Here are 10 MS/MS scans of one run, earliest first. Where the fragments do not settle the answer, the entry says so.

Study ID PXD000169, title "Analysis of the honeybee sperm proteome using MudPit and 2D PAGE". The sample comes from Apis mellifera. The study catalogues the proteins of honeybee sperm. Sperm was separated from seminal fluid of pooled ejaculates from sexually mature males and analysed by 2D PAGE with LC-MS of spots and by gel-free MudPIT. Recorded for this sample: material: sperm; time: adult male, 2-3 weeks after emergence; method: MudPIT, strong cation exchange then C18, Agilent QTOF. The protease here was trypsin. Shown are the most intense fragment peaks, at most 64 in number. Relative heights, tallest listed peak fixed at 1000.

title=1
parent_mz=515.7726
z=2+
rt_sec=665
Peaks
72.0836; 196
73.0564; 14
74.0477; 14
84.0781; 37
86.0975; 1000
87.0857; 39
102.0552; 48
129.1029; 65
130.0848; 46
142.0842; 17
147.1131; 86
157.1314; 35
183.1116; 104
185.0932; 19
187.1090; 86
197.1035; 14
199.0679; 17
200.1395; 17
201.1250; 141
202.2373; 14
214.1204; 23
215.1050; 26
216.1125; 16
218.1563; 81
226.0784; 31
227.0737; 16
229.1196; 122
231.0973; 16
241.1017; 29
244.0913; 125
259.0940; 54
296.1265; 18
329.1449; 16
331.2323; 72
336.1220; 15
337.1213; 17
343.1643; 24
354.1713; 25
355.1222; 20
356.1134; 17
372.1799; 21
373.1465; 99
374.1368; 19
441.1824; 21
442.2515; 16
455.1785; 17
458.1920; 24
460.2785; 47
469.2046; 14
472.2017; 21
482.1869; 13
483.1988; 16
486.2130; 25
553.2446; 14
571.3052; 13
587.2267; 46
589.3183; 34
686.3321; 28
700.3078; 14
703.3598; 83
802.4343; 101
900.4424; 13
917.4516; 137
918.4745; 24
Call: IDVNEELAK, probability 0.99
Matched intensity: 80%
Backbone bonds with an ion: 8 of 8
Peak assignments:
y1: 147.11
y2: 218.16
y3: 331.23
y4: 460.28
y5: 589.32
y6: 703.36
y7: 802.43
y8: 917.45
b2: 229.12
b6: 700.31
y1-H2O: 129.10
y1-NH3: 130.08
y2-H2O: 200.14
y5-H2O: 571.31
y6-NH3: 686.33
y8-NH3: 900.44
b5-H2O: 553.24
a2: 201.13
internal-DV-CO: 187.11
internal-VN: 214.12
internal-DV: 215.11
internal-NE-H2O: 226.08
internal-EE-CO: 231.10
internal-NE: 244.09
internal-EE: 259.09
internal-DVN: 329.14
internal-VNE: 343.16
internal-EEL-H2O: 354.17
internal-EEL: 372.18
internal-DVNE: 458.19
internal-VNEE: 472.20
internal-NEEL: 486.21
imm. V: 72.08
imm. K-NH3: 84.08
imm. L/I: 86.10
imm. E: 102.06

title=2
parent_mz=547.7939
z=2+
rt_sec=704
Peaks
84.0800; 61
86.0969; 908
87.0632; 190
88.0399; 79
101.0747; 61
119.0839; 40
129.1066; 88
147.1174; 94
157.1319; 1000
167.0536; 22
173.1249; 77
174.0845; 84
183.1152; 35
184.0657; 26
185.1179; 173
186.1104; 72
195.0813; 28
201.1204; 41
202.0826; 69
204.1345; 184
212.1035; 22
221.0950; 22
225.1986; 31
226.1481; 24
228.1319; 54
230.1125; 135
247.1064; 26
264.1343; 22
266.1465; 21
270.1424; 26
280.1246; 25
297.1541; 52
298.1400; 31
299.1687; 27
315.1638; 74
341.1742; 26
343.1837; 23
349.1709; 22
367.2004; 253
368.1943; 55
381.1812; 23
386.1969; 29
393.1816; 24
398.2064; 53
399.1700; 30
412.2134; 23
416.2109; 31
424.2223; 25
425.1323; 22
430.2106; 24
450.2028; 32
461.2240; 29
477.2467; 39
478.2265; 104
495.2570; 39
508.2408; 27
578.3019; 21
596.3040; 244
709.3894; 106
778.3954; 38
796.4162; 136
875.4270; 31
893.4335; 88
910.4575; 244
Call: ALNSLTQYGK, probability 0.99
Matched intensity: 77%
Backbone bonds with an ion: 8 of 9
Peak assignments:
y1: 147.12
y2: 204.13
y3: 367.20
y4: 495.26
y5: 596.30
y6: 709.39
y7: 796.42
y8: 910.46
b3: 299.17
b4: 386.20
y4-H2O: 477.25
y4-NH3: 478.23
y5-H2O: 578.30
y7-H2O: 778.40
y8-NH3: 893.43
b4-H2O: 368.19
a2: 157.13
internal-SL-CO: 173.12
internal-NS-CO: 174.08
internal-SL-H2O: 183.12
internal-SL: 201.12
internal-NS: 202.08
internal-TQ-H2O: 212.10
internal-YG: 221.10
internal-LN: 228.13
internal-TQ: 230.11
internal-LNS-H2O: 297.15
internal-LNS: 315.16
internal-TQY: 393.18
internal-NSLT: 416.21
internal-TQYG: 450.20
imm. K-NH3: 84.08
imm. L/I: 86.10

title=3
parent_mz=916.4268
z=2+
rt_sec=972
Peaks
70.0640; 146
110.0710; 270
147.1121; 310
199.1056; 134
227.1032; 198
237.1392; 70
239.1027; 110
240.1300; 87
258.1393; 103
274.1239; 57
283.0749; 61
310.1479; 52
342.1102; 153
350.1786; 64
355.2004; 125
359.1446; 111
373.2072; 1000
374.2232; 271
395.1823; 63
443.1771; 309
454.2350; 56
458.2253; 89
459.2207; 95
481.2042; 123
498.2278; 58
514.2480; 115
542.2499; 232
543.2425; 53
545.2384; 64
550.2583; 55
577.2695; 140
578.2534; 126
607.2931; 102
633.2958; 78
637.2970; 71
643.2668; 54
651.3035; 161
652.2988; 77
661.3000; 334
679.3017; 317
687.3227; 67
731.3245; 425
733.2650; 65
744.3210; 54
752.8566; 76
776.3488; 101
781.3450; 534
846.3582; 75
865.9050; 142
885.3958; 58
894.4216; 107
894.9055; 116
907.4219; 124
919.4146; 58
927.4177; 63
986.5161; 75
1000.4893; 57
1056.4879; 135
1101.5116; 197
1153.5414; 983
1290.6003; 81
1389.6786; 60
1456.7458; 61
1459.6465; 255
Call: TPEDVHPPLDWGDPEK, probability 0.99
Matched intensity: 71%
Backbone bonds with an ion: 12 of 15
Peak assignments:
y1: 147.11
y3: 373.21
y5: 545.24
y6: 731.32
y7: 846.36
y9: 1056.49
y10: 1153.54
y10^2: 577.27
y11: 1290.60
y12: 1389.68
y13^2: 752.86
y15^2: 865.91
b2: 199.11
b4: 443.18
b5: 542.25
b6: 679.30
b7: 776.35
b9: 986.52
b10: 1101.51
b13: 1459.65
y2-H2O: 258.14
y3-H2O: 355.20
y11-NH3^2: 637.30
y13-NH3^2: 744.32
b3-H2O: 310.15
b6-H2O: 661.30
a5: 514.25
a6: 651.30
precursor-H2O^2: 907.42
internal-PE: 227.10
internal-EDVH: 481.20
internal-PEDVH: 578.25
imm. P: 70.06
imm. H: 110.07
a6 M+1: 652.30

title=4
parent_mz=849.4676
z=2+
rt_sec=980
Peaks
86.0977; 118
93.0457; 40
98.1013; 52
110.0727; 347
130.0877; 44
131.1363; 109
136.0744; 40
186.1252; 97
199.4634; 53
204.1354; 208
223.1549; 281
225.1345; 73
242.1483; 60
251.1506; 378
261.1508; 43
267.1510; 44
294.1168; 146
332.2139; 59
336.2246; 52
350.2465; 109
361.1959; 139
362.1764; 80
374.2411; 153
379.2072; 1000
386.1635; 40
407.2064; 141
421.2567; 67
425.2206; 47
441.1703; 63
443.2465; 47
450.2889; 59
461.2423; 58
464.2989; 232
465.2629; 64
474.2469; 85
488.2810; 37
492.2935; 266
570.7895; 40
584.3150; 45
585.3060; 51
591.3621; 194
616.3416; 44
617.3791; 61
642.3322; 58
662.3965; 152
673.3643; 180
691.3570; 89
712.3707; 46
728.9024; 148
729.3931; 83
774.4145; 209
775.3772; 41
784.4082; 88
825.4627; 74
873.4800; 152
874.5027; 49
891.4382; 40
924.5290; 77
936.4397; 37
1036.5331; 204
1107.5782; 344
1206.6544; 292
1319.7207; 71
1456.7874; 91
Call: IQHIVAYVTGGANGIGK, probability 0.99
Matched intensity: 77%
Backbone bonds with an ion: 13 of 16
Peak assignments:
y2: 204.14
y4: 374.24
y5: 488.28
y7: 616.34
y8: 673.36
y9: 774.41
y10: 873.48
y11: 1036.53
y12: 1107.58
y13: 1206.65
y14: 1319.72
y15: 1456.79
y15^2: 728.90
b2: 242.15
b3: 379.21
b4: 492.29
b5: 591.36
b6: 662.40
b7: 825.46
b8: 924.53
b14^2: 691.36
y1-NH3: 130.09
y2-H2O: 186.13
y16-NH3^2: 784.41
b3-H2O: 361.20
b3-NH3: 362.18
a4: 464.30
internal-HI-CO: 223.15
internal-HI: 251.15
internal-HIVA: 421.26
imm. L/I: 86.10
imm. H: 110.07
imm. Y: 136.07
y15^2 M+1: 729.39

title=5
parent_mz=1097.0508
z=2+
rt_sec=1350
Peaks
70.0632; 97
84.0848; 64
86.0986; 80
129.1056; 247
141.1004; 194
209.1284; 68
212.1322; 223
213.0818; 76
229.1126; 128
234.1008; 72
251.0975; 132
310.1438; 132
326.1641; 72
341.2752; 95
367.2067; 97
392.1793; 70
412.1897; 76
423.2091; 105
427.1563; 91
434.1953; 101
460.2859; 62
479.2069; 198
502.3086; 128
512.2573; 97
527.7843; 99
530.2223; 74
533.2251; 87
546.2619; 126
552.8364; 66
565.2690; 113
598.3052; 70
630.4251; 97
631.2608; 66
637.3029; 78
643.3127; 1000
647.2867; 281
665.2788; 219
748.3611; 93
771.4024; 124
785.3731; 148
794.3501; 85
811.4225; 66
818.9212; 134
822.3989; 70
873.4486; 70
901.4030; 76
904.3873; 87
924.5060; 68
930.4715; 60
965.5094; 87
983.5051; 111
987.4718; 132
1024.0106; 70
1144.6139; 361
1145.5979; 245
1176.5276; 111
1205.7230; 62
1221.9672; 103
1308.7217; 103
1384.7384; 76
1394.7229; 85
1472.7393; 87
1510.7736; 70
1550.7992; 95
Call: DIYSWQQKPIYKPPDIAM, probability 0.99
Matched intensity: 44%
Backbone bonds with an ion: 9 of 17
Peak assignments:
y5: 546.26
y6: 643.31
y7: 771.40
y10: 1144.61
b2: 229.11
b3: 392.18
b4: 479.21
b5: 665.28
b12: 1550.80
b15^2: 930.47
y13-H2O: 1510.77
b5-H2O: 647.29
b7-NH3: 904.39
b9-NH3^2: 565.27
a5: 637.30
internal-PPD: 310.14
internal-PDI: 326.16
internal-KPIY: 502.31
imm. P: 70.06
imm. L/I: 86.10

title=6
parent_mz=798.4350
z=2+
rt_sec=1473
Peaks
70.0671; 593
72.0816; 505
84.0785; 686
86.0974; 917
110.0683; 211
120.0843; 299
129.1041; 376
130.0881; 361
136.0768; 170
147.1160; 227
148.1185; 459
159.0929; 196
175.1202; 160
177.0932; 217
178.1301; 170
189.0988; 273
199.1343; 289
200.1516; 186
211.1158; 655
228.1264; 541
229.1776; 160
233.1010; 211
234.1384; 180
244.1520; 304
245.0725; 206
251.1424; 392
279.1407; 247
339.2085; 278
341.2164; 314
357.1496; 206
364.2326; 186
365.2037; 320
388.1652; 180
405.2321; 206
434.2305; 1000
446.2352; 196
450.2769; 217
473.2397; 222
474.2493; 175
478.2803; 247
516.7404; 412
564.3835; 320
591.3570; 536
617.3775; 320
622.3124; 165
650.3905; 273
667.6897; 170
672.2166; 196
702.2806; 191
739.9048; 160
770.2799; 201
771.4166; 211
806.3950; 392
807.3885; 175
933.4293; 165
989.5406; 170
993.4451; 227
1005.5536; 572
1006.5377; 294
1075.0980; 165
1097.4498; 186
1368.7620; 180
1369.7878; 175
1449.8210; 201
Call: VQIHLPIDFVTADK, probability 0.70
Peak assignments:
y1: 147.12
y4: 434.23
y9: 1005.55
y12: 1368.76
b2: 228.13
b3: 341.22
b4: 478.28
b5: 591.36
b13: 1449.82
y1-H2O: 129.10
y1-NH3: 130.09
y8-NH3^2: 446.24
y13-H2O^2: 739.90
b2-NH3: 211.12
internal-IHL: 364.23
internal-PIDF: 473.24
imm. P: 70.07
imm. V: 72.08
imm. K-NH3: 84.08
imm. L/I: 86.10
imm. F: 120.08
y12 M+1: 1369.79

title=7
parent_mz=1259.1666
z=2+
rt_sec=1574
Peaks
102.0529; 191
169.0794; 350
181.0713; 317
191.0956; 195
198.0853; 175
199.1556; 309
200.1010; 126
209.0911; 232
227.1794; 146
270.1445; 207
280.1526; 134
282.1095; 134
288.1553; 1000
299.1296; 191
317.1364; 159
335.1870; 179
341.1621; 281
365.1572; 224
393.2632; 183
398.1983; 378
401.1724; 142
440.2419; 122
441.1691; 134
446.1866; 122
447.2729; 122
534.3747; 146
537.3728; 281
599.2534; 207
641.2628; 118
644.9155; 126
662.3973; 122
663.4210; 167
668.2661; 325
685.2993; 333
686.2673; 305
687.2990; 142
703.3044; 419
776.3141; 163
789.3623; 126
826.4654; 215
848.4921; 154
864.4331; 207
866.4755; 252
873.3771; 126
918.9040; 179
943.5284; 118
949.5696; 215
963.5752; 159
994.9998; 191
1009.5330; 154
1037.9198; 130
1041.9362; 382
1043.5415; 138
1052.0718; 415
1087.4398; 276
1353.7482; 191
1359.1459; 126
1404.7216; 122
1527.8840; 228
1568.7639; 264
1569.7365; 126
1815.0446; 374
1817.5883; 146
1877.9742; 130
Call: QSTEWAPVTISRPDPPLIIQPTA, probability 0.90
Matched intensity: 36%
Backbone bonds with an ion: 8 of 22
Peak assignments:
y2: 191.10
y3: 288.16
y9: 949.57
y17: 1815.04
y18^2: 943.53
b3: 317.14
b4: 446.19
b6: 703.30
b14: 1568.76
b18^2: 995.00
y3-H2O: 270.14
y4-H2O: 398.20
b2-H2O: 198.09
b3-H2O: 299.13
b6-H2O: 685.30
b6-NH3: 686.27
internal-IQPT: 440.24
imm. E: 102.05

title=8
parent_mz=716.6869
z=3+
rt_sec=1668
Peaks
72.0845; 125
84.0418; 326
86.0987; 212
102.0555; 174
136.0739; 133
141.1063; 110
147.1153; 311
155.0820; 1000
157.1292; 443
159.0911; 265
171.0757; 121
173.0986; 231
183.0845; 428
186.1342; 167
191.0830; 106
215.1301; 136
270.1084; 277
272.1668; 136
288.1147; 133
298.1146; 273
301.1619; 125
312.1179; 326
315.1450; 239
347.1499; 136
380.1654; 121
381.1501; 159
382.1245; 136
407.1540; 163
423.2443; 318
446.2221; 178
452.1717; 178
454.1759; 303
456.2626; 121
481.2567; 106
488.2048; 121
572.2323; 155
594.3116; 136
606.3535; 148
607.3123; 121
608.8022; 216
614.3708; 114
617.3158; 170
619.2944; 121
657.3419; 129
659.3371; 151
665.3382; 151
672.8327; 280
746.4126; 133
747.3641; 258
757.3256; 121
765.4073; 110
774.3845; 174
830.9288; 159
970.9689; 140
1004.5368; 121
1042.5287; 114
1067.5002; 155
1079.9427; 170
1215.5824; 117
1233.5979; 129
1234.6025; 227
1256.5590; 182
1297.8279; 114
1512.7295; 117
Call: EAESAIWQTQLFHELSMK, probability 0.85
Matched intensity: 29%
Backbone bonds with an ion: 7 of 17
Peak assignments:
y1: 147.12
y5: 607.31
y7^2: 446.22
y8: 1004.54
y10^2: 617.32
y12^2: 774.38
y13^2: 830.93
b5: 488.20
y10-NH3^2: 608.80
y11-NH3^2: 672.83
b3-H2O: 312.12
a1: 102.06
internal-AES-H2O: 270.11
internal-AES: 288.11
imm. E-H2O: 84.04
imm. L/I: 86.10
imm. W: 159.09

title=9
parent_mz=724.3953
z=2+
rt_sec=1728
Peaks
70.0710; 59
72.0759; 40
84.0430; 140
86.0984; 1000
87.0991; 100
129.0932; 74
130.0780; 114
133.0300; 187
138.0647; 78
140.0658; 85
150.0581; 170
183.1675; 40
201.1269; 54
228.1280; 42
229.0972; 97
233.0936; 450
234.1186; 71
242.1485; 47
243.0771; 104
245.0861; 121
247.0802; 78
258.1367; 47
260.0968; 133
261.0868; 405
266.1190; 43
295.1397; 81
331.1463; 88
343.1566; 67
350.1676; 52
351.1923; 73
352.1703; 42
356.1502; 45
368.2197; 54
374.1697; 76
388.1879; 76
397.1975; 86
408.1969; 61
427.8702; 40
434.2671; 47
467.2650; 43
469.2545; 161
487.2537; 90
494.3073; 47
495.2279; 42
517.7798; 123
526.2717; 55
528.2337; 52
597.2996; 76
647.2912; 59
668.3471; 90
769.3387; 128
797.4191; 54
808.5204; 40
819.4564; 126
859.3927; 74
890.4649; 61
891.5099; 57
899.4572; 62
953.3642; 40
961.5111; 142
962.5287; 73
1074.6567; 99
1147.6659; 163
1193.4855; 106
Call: EMLIAAPLDLSFK, probability 0.99
Matched intensity: 46%
Backbone bonds with an ion: 6 of 12
Peak assignments:
y4: 494.31
y7: 819.46
y8: 890.46
y9: 961.51
y10: 1074.66
b2: 261.09
b3: 374.17
b4: 487.25
b2-H2O: 243.08
b3-H2O: 356.15
b4-H2O: 469.25
a2: 233.09
internal-APLD: 397.20
imm. E-H2O: 84.04
imm. L/I: 86.10
y9 M+1: 962.53

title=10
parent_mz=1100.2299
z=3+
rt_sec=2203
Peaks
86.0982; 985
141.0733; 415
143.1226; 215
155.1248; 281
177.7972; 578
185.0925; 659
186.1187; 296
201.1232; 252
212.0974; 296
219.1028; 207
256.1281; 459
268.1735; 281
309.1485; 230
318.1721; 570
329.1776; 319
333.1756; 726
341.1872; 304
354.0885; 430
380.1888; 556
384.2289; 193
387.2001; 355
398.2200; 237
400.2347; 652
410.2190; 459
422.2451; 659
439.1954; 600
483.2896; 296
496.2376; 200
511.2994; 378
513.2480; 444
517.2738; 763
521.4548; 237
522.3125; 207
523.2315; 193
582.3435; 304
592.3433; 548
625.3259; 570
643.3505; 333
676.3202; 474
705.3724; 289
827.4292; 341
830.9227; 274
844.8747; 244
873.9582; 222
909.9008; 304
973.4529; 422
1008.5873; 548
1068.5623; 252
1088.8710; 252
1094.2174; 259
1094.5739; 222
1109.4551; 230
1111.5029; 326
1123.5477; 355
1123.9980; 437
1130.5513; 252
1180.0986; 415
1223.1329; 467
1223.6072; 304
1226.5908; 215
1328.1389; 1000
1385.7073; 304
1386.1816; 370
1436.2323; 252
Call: unidentified